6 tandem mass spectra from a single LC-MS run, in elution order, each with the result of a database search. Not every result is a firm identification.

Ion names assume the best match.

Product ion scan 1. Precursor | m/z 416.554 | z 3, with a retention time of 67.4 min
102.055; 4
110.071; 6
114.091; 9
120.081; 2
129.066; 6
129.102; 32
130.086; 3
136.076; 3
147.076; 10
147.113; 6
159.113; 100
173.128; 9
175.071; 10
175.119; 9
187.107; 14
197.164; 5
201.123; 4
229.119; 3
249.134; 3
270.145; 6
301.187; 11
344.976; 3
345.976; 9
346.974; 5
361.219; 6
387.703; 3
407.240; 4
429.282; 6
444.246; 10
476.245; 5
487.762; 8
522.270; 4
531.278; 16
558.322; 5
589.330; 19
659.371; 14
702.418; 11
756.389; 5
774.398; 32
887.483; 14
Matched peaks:
102.055	immonium E
129.102	y1-H2O
130.086	y1-NH3
147.076	int SS-CO
147.113	y1
159.113	a2
173.128	int SL-CO
175.071	int SS
187.107	b2
201.123	int SL
229.119	int LD
301.187	y3
387.703	y7^2
429.282	y4
444.246	y8^2
487.762	y9^2
522.270	y10-H2O^2
531.278	y10^2
558.322	y5
659.371	y6
756.389	y7-H2O
774.398	y7
887.483	y8
Candidates, best first:
* SVSSLDTEKGPK: very high, 99%

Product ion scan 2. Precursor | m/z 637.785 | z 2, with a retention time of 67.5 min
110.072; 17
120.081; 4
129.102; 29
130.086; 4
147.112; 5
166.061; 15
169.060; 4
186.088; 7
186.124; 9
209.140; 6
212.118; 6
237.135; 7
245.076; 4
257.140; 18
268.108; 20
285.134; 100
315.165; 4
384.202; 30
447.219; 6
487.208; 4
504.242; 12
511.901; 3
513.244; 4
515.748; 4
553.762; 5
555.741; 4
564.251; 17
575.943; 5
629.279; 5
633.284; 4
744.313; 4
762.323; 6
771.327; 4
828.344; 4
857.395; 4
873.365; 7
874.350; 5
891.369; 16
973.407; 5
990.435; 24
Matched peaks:
110.072	immonium H
120.081	immonium F
186.088	int GQ
186.124	int GK
209.140	int HV-CO
237.135	int HV
245.076	y2-NH3
257.140	a2
285.134	b2
315.165	int EGK
384.202	b3
447.219	y4
504.242	y5
513.244	b4
555.741	y10-NH3^2
564.251	y10^2
633.284	y6
744.313	y7-H2O
762.323	y7
771.327	b6
828.344	b7
873.365	y8-H2O
874.350	y8-NH3
891.369	y8
973.407	y9-NH3
990.435	y9
Candidates, best first:
* FHVEEEGKGQD: very high, 99%

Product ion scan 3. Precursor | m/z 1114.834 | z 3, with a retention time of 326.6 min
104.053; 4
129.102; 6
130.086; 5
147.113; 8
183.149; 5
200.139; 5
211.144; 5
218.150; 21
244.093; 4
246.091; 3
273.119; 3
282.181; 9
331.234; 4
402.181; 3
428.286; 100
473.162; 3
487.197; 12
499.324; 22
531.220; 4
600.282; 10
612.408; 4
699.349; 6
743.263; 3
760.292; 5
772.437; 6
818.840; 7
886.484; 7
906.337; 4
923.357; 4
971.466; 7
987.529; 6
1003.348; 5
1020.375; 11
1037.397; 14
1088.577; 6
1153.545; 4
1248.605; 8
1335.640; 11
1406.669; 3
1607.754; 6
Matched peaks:
104.053	immonium M
129.102	y1-H2O
130.086	y1-NH3
147.113	y1
183.149	int PL-CO
200.139	y2-H2O
211.144	int PL
218.150	y2
244.093	int NE
246.091	int MN
273.119	int SNA
282.181	int LAP
331.234	y3
402.181	b4
428.286	y4
473.162	int NEND
487.197	int PGSMN
499.324	y5
531.220	b5
600.282	int PGSMNI
612.408	y6
743.263	b7-NH3
760.292	b7
772.437	y7
886.484	y8
906.337	b8-NH3
923.357	b8
987.529	y9
1020.375	b9-NH3
1037.397	b9
1088.577	y10
1153.545	y22^2
1248.605	y11
1335.640	y12
1406.669	y13
1607.754	y15
Candidates, best first:
* MGVNENDYNPGSMNIVSNASC(+57.02)TTNC(+57.02)LAPLAK: very high, 99%

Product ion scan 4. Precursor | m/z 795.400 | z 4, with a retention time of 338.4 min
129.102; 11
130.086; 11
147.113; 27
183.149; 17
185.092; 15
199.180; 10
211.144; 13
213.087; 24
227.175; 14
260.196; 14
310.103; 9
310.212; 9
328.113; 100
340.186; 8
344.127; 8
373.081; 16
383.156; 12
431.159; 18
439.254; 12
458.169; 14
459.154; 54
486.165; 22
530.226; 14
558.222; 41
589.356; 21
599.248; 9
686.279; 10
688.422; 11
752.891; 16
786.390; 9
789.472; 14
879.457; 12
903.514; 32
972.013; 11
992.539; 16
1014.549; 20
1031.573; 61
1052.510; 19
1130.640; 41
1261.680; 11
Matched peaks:
129.102	y1-H2O
130.086	y1-NH3
147.113	y1
185.092	a2
213.087	b2
260.196	y2
328.113	int DPD
344.127	int PDM
459.154	int DPDM
589.356	y5
688.422	y6
786.390	y14-NH3^2
789.472	y7
903.514	y8
1014.549	y9-NH3
1031.573	y9
1130.640	y10
1261.680	y11
Candidates, best first:
* (-17.03)-QTGNKVHAIQC(+57.02)DVRDPDMVQNTVSELIK: high, 90%

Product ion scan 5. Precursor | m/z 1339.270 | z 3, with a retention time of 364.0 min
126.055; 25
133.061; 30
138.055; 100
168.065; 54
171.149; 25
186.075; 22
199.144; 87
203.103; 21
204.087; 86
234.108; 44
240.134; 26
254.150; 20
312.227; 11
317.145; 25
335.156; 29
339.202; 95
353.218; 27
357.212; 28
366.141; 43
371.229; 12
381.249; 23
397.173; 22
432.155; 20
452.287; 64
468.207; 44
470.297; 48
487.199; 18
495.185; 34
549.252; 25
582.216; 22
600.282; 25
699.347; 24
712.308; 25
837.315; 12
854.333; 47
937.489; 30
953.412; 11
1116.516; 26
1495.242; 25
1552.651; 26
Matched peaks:
133.061	y1
171.149	a2
199.144	b2
203.103	int TT
234.108	y2
312.227	b3
317.145	y3-H2O
335.156	y3
371.229	int VISA
381.249	b4-H2O
397.173	int PSPD
452.287	b5-H2O
468.207	int PSPDA
470.297	b5
487.199	int PGSMN
495.185	y4
582.216	y5
600.282	int PGSMNI
837.315	y8-NH3
854.333	y8
937.489	b10
1552.651	y15
Candidates, best first:
* VVISAPSPDAPMFVM(+15.99)GVNENDYNPGSMNIVSNASC(+57.02)TTN: low, 45%
* VVISAPSPDAPM(+15.99)FVMGVNENDYNPGSMNIVSNASC(+57.02)TTN: very low, 35%
* VVISAPSPDAPMFVMGVNENDYNPGSM(+15.99)NIVSNASC(+57.02)TTN: very low, 10%
Too few site-determining ions to place the modification firmly.

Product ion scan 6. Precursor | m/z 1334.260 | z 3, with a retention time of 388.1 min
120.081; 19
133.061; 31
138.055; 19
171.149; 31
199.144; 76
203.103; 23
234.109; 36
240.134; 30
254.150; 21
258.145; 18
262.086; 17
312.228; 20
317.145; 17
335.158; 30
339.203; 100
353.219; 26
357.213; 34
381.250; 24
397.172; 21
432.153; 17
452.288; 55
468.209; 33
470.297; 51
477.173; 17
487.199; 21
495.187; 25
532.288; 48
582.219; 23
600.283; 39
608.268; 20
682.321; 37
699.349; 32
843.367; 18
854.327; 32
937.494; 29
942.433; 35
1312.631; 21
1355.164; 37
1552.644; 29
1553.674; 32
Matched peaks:
120.081	immonium F
133.061	y1
171.149	a2
199.144	b2
203.103	int TT
234.109	y2
262.086	int C(+57.02)T
312.228	b3
317.145	y3-H2O
335.158	y3
381.250	b4-H2O
397.172	int PSPD
452.288	b5-H2O
468.209	int PSPDA
470.297	b5
477.173	y4-H2O
495.187	y4
582.219	y5
854.327	y8
937.494	b10
Candidates, best first:
* VVISAPSPDAPMFVMGVNENDYNPGSMN(+0.98)IVSNASC(+57.02)TTN: low, 55%
* VVISAPSPDAPMFVMGVNENDYN(+0.98)PGSMNIVSNASC(+57.02)TTN: very low, 15%
* VVISAPSPDAPMFVMGVN(+0.98)ENDYNPGSMNIVSNASC(+57.02)TTN: very low, 10%
* VVISAPSPDAPMFVMGVNEN(+0.98)DYNPGSMNIVSNASC(+57.02)TTN: very low, 10%
Too few site-determining ions to place the modification firmly.

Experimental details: Species: Homo sapiens. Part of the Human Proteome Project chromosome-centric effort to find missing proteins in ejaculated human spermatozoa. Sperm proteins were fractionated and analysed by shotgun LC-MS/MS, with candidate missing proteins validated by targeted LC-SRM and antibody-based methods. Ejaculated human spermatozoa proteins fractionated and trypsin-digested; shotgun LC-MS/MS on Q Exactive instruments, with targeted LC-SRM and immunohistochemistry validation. Experimental condition: material: ejaculated spermatozoa. Precursor fragmentation: HCD.